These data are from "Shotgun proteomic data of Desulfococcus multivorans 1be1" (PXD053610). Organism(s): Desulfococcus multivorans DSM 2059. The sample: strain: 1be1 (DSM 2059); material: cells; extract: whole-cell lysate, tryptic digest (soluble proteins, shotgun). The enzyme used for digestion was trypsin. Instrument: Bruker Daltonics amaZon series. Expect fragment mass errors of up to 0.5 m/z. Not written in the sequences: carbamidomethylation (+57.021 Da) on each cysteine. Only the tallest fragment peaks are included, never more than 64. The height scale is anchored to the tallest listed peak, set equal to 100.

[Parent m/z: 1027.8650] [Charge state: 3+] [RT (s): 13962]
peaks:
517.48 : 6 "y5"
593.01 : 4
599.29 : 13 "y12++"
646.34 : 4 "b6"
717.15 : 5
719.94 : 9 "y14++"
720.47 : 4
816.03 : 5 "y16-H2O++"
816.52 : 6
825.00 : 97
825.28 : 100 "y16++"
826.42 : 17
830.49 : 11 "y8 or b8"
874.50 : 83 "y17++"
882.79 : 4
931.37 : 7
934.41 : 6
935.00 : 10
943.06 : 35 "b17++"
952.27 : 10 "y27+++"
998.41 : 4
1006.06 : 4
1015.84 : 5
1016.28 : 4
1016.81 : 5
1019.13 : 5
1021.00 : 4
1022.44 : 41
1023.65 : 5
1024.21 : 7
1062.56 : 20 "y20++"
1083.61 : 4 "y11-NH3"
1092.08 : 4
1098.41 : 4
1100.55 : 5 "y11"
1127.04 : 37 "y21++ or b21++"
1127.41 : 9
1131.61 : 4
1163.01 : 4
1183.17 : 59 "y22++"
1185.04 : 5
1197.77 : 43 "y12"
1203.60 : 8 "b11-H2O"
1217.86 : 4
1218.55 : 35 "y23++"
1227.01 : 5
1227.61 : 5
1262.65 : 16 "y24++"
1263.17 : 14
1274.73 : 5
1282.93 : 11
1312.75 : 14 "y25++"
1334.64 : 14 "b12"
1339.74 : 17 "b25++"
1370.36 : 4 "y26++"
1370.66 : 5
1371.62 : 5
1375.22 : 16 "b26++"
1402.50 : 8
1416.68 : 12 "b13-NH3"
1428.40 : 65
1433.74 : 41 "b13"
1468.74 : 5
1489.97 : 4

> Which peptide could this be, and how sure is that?
NLDDTSAIEDFIVPLKLPQAAEALLAADK [99%]